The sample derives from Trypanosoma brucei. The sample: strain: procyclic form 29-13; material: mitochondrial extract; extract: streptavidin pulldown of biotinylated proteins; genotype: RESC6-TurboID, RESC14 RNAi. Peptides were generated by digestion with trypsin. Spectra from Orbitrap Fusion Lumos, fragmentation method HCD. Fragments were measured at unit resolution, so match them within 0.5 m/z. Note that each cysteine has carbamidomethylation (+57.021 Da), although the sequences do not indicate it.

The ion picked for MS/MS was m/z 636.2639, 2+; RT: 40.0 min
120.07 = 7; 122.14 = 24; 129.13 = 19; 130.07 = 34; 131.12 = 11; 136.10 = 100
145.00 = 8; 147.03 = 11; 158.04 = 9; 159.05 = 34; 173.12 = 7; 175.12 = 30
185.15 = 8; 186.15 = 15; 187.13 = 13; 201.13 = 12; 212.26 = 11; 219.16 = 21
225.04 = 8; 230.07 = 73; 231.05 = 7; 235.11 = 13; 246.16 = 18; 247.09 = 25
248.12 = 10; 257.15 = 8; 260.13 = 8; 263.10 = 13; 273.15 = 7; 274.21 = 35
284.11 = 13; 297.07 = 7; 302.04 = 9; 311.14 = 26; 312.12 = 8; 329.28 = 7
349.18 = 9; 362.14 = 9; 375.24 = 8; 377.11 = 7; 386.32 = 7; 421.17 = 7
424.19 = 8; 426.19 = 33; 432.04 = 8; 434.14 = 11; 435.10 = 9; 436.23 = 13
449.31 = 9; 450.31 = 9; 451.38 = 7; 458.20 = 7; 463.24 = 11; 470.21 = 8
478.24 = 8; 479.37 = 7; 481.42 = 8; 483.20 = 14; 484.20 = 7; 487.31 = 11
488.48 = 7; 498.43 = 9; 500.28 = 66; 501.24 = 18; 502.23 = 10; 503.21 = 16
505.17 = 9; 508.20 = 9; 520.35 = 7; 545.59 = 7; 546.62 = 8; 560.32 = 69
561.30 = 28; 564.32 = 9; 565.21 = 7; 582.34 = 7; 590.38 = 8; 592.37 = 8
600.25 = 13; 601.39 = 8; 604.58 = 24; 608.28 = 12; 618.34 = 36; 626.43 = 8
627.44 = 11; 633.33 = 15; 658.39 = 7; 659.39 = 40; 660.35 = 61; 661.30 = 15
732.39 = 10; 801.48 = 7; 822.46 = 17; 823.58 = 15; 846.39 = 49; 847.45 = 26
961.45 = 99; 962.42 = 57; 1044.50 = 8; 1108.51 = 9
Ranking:
  YM(ox)DWCPEVR (very strong)
PTMs: oxidation on M2; Chemical formula: C55H78N14O17S2; Share of listed intensity explained: 34%; Protein match: Uncharacterized protein (Tb05.26K5.220, Q57ZW9); Order not fixed by the main ion series: P6-E7
Peak annotations:
- 175.12: y1+
- 274.21: y2+
- 500.28: y4+
- 660.35: y5+
- 846.39: y6+
- 961.45: y7+
- 481.42: y7++
- 1108.51: y8+
- 311.14: b2+
- 426.19: b3+
- 257.15: y2-NH3+
- 386.32: y3-NH3+
- 627.44: precursor-H2O++
- 159.05: W immonium
- 501.24: y4+ 13C
- 661.30: y5+ 13C
- 847.45: y6+ 13C
- 962.42: y7+ 13C